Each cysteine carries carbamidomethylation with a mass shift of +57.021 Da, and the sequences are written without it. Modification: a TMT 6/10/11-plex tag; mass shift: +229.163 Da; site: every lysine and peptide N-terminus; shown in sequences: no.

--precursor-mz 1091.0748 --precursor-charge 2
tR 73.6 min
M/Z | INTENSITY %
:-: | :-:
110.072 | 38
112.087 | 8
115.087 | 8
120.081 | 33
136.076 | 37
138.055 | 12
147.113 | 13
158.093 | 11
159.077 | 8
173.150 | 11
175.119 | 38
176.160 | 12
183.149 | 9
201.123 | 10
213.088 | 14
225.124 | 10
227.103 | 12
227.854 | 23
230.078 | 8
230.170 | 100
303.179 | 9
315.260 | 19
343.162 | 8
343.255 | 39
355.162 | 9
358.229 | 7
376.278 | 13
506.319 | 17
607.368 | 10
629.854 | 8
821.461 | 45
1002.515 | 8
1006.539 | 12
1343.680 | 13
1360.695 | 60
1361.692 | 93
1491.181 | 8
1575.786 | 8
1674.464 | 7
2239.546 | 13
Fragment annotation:
| m/z | ion |
|---|---|
| 175.119 | y1 +R |
| 1006.539 | y9 |
| 1360.695 | y12 +PQE |
| 343.255 | b1 +L |
| 506.319 | b2 +Y |
| 607.368 | b3 +T |
| 821.461 | b5 +VD |
| 158.093 | y1-NH3 |
| 315.260 | a1 |
| 355.162 | int(PQE) |
| 112.087 | imm R-NH3 |
| 136.076 | imm Y |
| 230.170 | cleaved tag |
| 1361.692 | y12 13C |
Suggested sequence: LYTVDPQECTIALSSVR
Estimated confidence: 90%
Modifications: only the fixed ones
Monoisotopic mass: 2180.1350 Da
Mass error: +0.0 ppm
Intensity explained: 61%
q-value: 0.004
Source protein: Trailer hitch, isoform H (tral, M9PF20)
Location: 26-42
Organism: Drosophila melanogaster
Order taken from the database: V4-D5, P6-E8, C9-V16

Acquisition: The sample was obtained from Drosophila melanogaster. Conditions of this sample: extract: iPOND streptavidin pull-down of EdU-labelled nascent chromatin; multiplexed conditions: EdU pulse and thymidine chase replicates. Peptides were generated by digestion with trypsin. Fragmented by HCD.